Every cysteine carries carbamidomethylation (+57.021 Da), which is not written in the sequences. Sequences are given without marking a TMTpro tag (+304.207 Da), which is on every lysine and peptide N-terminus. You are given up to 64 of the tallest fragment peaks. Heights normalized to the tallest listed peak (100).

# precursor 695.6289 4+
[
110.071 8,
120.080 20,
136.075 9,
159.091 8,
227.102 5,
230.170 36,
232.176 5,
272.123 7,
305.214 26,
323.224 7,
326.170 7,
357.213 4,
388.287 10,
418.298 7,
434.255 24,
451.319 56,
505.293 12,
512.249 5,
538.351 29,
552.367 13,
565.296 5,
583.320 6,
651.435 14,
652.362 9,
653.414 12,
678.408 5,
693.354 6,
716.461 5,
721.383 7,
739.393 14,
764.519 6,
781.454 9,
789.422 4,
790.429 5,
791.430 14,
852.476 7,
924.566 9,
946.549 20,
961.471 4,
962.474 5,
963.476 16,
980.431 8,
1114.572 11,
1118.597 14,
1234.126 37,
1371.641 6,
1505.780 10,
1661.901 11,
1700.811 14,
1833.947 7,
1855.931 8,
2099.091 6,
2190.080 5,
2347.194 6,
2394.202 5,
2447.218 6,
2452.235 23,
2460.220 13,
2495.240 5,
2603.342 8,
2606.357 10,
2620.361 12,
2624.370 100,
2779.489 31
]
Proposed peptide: EAFSLFDKDGDGTITTK with a sodium ion in place of a proton (+21.982 Da) (unlocalised), 90%
Fragment assignments: 120.080 Imm-F, 305.214 cleaved tag, 434.255 b1, 451.319 y1, 505.293 b2, 552.367 y2, 652.362 b3, 653.414 y3, 721.383 b4-18, 739.393 b4, 852.476 b5, 924.566 y6, 1114.572 b7, 1118.597 y8, 1661.901 b9, 1855.931 b11, 2779.489 parent

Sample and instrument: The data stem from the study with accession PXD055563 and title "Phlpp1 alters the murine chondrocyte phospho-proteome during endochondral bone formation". organism=Mus musculus. Experimental condition: material: chondrocytes; extract: total protein (unenriched); fraction: 09. Proteolytic enzyme: trypsin. The mass spectrometer was Orbitrap Fusion Lumos.